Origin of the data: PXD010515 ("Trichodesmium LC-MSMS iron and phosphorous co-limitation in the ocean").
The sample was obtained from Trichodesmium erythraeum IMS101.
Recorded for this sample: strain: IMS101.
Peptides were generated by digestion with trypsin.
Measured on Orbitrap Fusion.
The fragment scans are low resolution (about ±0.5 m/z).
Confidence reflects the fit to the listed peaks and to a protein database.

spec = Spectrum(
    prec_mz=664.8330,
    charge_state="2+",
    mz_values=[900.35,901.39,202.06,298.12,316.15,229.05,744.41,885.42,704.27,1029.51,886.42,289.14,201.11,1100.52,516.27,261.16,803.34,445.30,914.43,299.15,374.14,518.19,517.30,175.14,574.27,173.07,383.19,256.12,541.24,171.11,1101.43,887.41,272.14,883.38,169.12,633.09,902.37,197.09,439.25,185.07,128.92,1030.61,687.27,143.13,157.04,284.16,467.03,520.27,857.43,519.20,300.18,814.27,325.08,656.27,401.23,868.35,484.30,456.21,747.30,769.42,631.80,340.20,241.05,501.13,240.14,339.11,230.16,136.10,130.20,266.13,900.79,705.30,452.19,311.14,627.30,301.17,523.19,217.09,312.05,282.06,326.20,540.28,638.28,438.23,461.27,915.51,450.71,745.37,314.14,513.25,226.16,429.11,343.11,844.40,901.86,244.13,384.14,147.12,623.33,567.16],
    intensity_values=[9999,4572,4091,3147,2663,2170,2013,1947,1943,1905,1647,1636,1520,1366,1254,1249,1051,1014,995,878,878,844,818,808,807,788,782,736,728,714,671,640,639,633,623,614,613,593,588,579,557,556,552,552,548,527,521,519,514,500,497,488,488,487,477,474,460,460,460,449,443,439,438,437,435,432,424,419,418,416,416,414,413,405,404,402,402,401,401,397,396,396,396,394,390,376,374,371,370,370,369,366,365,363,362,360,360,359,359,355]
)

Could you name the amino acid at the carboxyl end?
Arginine, symbol R.

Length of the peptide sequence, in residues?
It contains 11 residues.

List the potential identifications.
VESIPVWNDNR
Conf.: 99%

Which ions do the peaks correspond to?
157.04 [y(1)-18]; 175.14 [y(1)]; 201.11 [a(2)]; 229.05 [b(2)]; 272.14 [y(2)-17]; 289.14 [y(2)]; 298.12 [b(3)-18]; 316.15 [b(3)]; 401.23 [a(4)]; 429.11 [b(4)]; 501.13 [y(4)-17]; 518.19 [y(4)]; 687.27 [y(5)-17]; 704.27 [y(5)]; 705.30 [y(5) M+1]; 803.34 [y(6)]; 883.38 [y(7)-17]; 900.35 [y(7)]; 1100.52 [y(9)]; 1101.43 [y(9) M+1]

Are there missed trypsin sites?
It has none.